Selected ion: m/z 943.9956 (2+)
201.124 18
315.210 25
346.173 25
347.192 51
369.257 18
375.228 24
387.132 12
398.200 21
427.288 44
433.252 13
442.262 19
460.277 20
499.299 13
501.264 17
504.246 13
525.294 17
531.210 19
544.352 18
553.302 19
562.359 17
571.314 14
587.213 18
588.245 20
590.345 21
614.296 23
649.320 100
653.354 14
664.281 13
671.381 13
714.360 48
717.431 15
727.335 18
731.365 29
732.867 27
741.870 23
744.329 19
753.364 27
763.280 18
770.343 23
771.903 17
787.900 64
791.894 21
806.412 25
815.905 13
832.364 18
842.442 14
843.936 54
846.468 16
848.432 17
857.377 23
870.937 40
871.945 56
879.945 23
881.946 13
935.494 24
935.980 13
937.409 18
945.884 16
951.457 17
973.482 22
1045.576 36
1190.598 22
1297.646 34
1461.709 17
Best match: SIILYHDEAQKEIAEK - 99%
Precursor mass error: -1.0 ppm
Matched intensity: 35%
Cleavages seen: 8 of 15
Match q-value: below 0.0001
Precursor neutral mass: 1885.977 Da
Residues the ladder does not order: S1-I2, H6-D7, E8-E12
Matched peaks: 201.124 (b2), 347.192 (y3), 427.288 (b4), 442.262 (y4-H2O), 460.277 (y4), 562.359 (a5), 571.314 (y5-H2O), 590.345 (b5), 649.320 (y11²⁺), 714.360 (b12²⁺), 806.412 (b14²⁺), 842.442 (b7), 843.936 (y14²⁺), 870.937 (b15²⁺), 935.494 (p-NH3²⁺), 1297.646 (y11)

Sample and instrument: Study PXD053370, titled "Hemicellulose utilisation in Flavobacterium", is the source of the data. Source species: Flavobacterium sp. F52. Whole-cell proteomics of Flavobacterium strains grown on xyloglucan versus glucose as sole carbon source to identify the machinery for xyloglucan utilisation. Triplicate cultures were compared by label-free quantification, revealing an induced polysaccharide utilisation locus (XyGUL). Experimental condition: strain: DSM2064 (UW101); material: whole cells; medium: minimal A medium with xyloglucan. Proteolysis was carried out with trypsin. Acquisition instrument: Orbitrap Fusion.